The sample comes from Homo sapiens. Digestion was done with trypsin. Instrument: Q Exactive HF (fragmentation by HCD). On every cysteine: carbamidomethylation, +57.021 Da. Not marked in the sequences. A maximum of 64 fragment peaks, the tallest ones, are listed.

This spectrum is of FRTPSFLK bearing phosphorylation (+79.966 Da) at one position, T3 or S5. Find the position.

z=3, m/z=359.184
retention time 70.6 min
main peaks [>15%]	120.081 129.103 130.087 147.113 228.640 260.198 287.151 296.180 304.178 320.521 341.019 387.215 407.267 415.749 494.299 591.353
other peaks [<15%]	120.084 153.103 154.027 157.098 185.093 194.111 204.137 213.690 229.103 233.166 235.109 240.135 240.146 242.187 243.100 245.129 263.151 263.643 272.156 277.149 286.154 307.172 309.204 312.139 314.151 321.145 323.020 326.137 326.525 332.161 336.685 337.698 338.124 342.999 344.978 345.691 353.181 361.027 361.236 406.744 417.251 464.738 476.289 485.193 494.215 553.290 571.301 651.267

The modification is located at T3, i.e. FRT[Phospho]PSFLK. When tested against y5^2+ at 296.180, y4 at 494.299 and y5 at 591.353, the placement at T3 holds and the placement at S5 does not.

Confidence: near certain
Ion assignments:
- 120.081: F immonium
- 129.103: y1-H2O
- 130.087: y1-NH3
- 147.113: y1
- 157.098: int. PS-CO
- 185.093: int. PS
- 194.111: b3-H3PO4^2+
- 204.137: y3^2+
- 235.109: int. SF
- 242.187: y2-H2O
- 243.100: b3^2+
- 260.198: y2
- 286.154: b5-H3PO4^2+
- 287.151: b2-NH3
- 296.180: y5^2+
- 304.178: b2
- 314.151: int. PSF-H2O
- 326.137: b5-H2O^2+
- 326.525: precursor-H3PO4^3+
- 332.161: int. PSF
- 337.698: y6-H3PO4^2+
- 338.124: int. RT[Phospho]
- 353.181: precursor-H2O^3+
- 387.215: b3-H3PO4
- 407.267: y3
- 415.749: y7-H3PO4^2+
- 464.738: y7^2+
- 476.289: y4-H2O
- 485.193: b3
- 494.299: y4
- 571.301: b5-H3PO4
- 591.353: y5
- 651.267: b5-H2O